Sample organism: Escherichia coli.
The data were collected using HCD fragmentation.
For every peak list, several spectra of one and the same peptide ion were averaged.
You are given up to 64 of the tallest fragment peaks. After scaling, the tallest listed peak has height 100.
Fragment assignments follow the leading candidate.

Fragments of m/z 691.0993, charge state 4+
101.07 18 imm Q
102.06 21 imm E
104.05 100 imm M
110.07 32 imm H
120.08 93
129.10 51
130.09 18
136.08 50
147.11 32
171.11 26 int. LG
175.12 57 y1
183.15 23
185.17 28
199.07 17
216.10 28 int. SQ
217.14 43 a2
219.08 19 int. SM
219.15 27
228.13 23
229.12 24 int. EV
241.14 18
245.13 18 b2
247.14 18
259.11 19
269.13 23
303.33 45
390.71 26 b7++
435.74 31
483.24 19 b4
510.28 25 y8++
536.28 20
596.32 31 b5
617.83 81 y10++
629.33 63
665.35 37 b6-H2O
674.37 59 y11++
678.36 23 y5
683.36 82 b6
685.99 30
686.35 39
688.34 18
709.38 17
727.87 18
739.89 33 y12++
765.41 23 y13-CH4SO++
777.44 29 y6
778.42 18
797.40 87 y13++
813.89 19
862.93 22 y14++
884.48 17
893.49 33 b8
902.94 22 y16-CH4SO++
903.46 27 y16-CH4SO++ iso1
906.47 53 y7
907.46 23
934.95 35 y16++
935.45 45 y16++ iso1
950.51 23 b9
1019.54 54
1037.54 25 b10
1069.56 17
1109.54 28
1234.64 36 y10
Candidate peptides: {"MITHISPLGSMDMLSQLEVDM(ox)LKR": "almost certain"}
Elemental formula: C117H201N31O37S4
Share of listed intensity explained: 59%
Bonds covered: 17 of 23
Protein: Pyrimidine/purine nucleotide 5'-monophosphate nucleosidase (ppnN, P0ADR8)
Residues: 1-24
Organism: Escherichia coli